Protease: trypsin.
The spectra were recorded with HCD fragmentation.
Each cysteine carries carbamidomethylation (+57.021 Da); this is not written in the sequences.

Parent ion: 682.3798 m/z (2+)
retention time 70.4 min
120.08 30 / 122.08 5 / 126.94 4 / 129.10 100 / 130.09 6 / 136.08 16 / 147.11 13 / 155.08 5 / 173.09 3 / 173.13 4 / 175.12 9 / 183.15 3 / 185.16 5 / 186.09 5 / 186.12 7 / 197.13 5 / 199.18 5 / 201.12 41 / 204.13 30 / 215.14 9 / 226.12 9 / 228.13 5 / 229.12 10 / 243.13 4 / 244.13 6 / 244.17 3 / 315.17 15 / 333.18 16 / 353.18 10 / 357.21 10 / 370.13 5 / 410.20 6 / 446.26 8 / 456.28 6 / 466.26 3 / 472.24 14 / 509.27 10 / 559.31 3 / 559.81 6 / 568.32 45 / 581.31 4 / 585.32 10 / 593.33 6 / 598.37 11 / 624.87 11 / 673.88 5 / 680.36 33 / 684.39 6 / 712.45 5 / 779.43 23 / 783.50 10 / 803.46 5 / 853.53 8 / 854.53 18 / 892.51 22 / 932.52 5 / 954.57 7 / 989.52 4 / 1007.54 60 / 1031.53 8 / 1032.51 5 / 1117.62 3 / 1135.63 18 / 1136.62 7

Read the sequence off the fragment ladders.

The precursor at m/z 682.3798, charge 2+, has a neutral mass of 1362.745 Da.

Beginning at water plus a proton (19.018), read the y ions from the C-terminus:
y1 147.11: +128.09 = K
y2 204.13: +57.02 = G
y3 333.18: +129.05 = E
y4 446.26: +113.08 = L/I
y5 593.33: +147.07 = F
y6 680.36: +87.03 = S
y7 779.43: +99.07 = V
y8 892.51: +113.08 = L/I
y9 1007.54: +115.03 = D
y10 1135.63: +128.09 = K
From the final y ion to the full peptide (MH+): 228.12 = possibly D + L/I, or E + V (order not shown)

With a proton (1.007) as the starting point, the b ladder from the N-terminus reads:
b2 229.12: +228.11 = possibly D + L/I, or E + V, or M + P (order not shown)
b3 357.21: +128.09 = K
b4 472.24: +115.03 = D
b5 585.32: +113.08 = L/I
b6 684.39: +99.07 = V

Partial sequence: [228.11 Da]KDLVSFLEGK. L stands for leucine or isoleucine, which have the same mass.

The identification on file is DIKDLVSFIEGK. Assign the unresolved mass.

- DI: calculated 228.111, observed 228.11
Whole peptide: calculated 1362.739 Da, measured 1362.745.

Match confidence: 99%
Assigned peaks:
* 120.08 = immonium F
* 129.10 = y1-H2O
* 130.09 = y1-NH3
* 147.11 = y1
* 186.12 = y2-H2O
* 201.12 = a2
* 204.13 = y2
* 215.14 = internal IE-CO
* 229.12 = b2
* 243.13 = internal IE
* 244.13 = internal KD
* 315.17 = y3-H2O
* 333.18 = y3
* 357.21 = b3
* 446.26 = y4
* 456.28 = internal KDLV
* 472.24 = b4
* 559.31 = y10-H2O 2+
* 559.81 = y10-NH3 2+
* 568.32 = y10 2+
* 585.32 = b5
* 593.33 = y5
* 624.87 = y11 2+
* 680.36 = y6
* 684.39 = b6
* 779.43 = y7
* 892.51 = y8
* 989.52 = y9-H2O
* 1007.54 = y9
* 1117.62 = y10-H2O
* 1135.63 = y10